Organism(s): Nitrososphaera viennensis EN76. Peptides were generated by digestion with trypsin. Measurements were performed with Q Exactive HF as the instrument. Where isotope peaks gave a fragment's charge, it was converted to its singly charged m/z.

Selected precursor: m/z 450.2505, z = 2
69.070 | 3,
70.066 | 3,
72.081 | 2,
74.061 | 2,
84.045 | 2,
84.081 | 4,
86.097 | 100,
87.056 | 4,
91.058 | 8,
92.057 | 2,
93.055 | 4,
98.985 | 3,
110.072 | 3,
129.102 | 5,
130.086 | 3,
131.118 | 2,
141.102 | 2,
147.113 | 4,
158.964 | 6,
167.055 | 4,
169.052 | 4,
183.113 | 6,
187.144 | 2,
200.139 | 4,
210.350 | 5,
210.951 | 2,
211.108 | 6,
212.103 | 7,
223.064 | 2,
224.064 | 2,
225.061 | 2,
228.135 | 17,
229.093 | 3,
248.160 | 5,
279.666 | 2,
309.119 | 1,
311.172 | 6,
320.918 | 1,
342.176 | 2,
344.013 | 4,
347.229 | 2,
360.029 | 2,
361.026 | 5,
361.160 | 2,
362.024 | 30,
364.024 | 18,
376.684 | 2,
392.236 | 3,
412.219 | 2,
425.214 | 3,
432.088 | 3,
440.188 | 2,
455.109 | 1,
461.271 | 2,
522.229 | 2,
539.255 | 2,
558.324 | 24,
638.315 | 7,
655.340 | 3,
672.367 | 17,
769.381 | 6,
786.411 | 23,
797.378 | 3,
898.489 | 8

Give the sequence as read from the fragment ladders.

Neutral mass 898.486 Da (precursor m/z 450.2505, 2+).

y series, C-terminal end first, starting from the mass of water plus a proton (19.018):
y1 147.113: +128.095 = K
y2 248.160: +101.047 = T
y3 347.229: +99.069 = V
y4 461.271: +114.042 = N
y5 558.324: +97.053 = P
y6 672.367: +114.043 = N
y7 786.411: +114.044 = N
Going from the last y ion to the whole peptide (MH+): 113.08 = L/I

b ions, from the N-terminus, starting at a proton (1.007):
b2 228.135: +227.128 = a gap consistent with A + R, or L/I + N, or Q + V
b3 342.176: +114.041 = N

This spectrum was matched to INNPNVTK, which has a computed mass of 898.487 Da. Note that the steps do not separate L from I.

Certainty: 0.99
Peak identities: 147.113 (y1); 248.160 (y2); 347.229 (y3); 461.271 (y4); 558.324 (y5); 279.666 (y5^2); 672.367 (y6); 786.411 (y7); 228.135 (b2); 342.176 (b3); 129.102 (y1-H2O); 130.086 (y1-NH3); 655.340 (y6-NH3); 769.381 (y7-NH3); 211.108 (b2-NH3); 200.139 (a2); 212.103 (internal NP); 229.093 (internal NN); 311.172 (internal PNV); 412.219 (internal PNVT); 425.214 (internal NPNV); 440.188 (internal NNPN); 70.066 (imm. P); 72.081 (imm. V); 74.061 (imm. T); 84.081 (imm. K-NH3); 86.097 (imm. L/I); 87.056 (imm. N)